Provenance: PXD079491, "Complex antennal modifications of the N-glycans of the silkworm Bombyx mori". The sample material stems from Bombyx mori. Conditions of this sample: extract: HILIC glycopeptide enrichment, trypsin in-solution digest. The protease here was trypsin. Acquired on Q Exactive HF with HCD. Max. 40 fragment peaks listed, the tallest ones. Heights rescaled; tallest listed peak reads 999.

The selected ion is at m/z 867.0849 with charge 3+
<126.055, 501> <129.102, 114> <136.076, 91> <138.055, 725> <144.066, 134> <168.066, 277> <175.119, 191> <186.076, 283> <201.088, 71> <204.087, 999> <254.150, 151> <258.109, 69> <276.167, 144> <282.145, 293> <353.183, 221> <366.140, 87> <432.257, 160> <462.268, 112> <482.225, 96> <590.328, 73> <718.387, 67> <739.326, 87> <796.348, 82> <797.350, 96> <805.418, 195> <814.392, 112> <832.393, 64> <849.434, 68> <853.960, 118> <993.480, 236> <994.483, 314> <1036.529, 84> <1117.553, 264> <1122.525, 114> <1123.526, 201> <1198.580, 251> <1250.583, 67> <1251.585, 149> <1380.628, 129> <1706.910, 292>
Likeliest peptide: DKM[Oxidation]SQTKTSVEEAVEDDDVATER (60%) / PLNSGANQGPVC[Carbamidomethyl]DPTPSTGSSVGAATR at M+1 (15%) / something else (25%)
More than one peptide fits the precursor and some of the fragments.
Fragment matches, taking the likeliest candidate: {"y1": 175.119, "b11": 1251.585, "b12": 1380.628, "b10": 1122.525, "y13++": 739.326}